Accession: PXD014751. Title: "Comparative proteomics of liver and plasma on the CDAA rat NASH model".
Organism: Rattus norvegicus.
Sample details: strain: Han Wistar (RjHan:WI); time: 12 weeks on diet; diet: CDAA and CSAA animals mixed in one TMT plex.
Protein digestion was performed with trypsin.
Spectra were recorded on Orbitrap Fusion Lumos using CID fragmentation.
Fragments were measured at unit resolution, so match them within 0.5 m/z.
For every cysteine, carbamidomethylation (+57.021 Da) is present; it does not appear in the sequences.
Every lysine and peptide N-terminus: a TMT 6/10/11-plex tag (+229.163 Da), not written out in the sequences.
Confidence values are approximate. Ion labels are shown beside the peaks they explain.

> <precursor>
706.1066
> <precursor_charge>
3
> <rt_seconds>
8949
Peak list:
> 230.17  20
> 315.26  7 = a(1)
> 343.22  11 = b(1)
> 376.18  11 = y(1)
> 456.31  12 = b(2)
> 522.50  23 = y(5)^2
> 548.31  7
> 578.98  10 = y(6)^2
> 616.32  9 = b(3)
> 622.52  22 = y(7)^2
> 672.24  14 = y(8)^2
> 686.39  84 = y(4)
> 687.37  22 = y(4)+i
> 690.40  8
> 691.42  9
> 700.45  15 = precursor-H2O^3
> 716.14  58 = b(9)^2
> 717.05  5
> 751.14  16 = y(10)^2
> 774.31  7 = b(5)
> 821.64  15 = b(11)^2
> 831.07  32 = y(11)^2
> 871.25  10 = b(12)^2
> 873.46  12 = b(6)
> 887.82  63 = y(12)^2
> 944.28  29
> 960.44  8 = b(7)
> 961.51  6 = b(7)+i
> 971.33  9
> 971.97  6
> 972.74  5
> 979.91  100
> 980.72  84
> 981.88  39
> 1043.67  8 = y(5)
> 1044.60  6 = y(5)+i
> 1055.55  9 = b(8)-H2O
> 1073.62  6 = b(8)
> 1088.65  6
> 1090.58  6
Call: ILCGTVSIKPNVK
ID confidence: very high, 99%
Modifications: only the fixed ones
Elemental formula: C87[13C]12H173N20[15N]3O24S
Calculated monoisotopic mass: 2115.3058 Da
Bond coverage: 10 of 12
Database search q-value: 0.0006
Organism: Rattus norvegicus
Neutral mass: 2115.298 Da